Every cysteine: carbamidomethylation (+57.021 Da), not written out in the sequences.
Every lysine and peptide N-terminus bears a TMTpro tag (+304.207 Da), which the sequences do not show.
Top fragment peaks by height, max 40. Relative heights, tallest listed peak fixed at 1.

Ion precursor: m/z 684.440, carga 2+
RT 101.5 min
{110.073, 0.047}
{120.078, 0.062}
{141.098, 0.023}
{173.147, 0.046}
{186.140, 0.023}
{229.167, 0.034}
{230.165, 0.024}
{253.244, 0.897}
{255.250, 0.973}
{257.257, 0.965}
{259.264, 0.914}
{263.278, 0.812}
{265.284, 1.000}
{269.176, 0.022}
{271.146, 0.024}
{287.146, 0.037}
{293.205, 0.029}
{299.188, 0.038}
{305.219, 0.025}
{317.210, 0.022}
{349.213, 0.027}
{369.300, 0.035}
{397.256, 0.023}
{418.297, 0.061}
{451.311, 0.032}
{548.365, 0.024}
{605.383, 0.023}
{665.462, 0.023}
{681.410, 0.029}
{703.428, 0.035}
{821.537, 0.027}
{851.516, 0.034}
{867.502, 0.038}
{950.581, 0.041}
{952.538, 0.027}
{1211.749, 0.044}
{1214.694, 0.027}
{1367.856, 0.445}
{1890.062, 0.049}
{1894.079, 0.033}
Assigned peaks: 451.311 y1, 681.410 y3, 851.516 y5, 950.581 y6, 418.297 b1
Peptide: IVGLTEK
How sure: about even, 60%
Next best: LVVATEK [less likely, 25%]
More than one peptide fits the precursor and some of the fragments.
Measured neutral mass: 1366.865 Da

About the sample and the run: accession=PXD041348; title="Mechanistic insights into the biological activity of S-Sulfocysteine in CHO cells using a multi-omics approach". Species of origin: Cricetulus griseus. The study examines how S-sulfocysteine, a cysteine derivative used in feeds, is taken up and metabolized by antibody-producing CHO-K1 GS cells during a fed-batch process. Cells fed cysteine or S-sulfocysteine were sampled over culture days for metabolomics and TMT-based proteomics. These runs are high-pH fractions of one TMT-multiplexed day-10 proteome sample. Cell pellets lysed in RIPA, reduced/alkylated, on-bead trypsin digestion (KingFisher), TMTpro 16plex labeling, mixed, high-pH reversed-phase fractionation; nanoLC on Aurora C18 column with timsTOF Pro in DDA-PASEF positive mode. Protein digestion was performed with trypsin. The instrument in this experiment was timsTOF Pro.